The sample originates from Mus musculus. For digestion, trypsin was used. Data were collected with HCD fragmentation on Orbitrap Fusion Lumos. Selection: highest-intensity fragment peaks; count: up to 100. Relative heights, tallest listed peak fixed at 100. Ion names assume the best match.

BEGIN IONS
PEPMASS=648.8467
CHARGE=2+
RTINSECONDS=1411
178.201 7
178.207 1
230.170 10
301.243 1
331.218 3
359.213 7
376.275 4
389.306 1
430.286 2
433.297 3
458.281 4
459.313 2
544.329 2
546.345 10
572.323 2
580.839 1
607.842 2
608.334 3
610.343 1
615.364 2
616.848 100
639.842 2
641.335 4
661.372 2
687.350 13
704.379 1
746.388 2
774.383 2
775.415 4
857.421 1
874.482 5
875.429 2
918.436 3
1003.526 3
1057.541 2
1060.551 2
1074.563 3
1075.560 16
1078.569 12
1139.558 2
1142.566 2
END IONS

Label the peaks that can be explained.
y1 (376.275), y3 (610.343), b1 (359.213), b2 (458.281), b3 (572.323), b4 (687.350), b5 (774.383), y2-CH4SO (459.313), y3-CH4SO (546.345), y4-CH4SO (661.372), y5-CH4SO (775.415), y6-CH4SO (874.482), b6-CH4SO (857.421), a1 (331.218), a2 (430.286), a3 (544.329), a5 (746.388), precursor-CH4SO^2+ (616.848), precursor-H2O^2+ (639.842), tag ion (230.170)

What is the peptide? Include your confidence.
[TMT6plex]-EVNDSM[Oxidation]K[TMT6plex]
Assignment confidence: almost certain, 99%

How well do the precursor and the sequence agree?
The error is -0.7 ppm relative to the theoretical m/z of 648.8471.

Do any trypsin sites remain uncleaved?
Zero missed sites.

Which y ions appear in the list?
y1 and y3.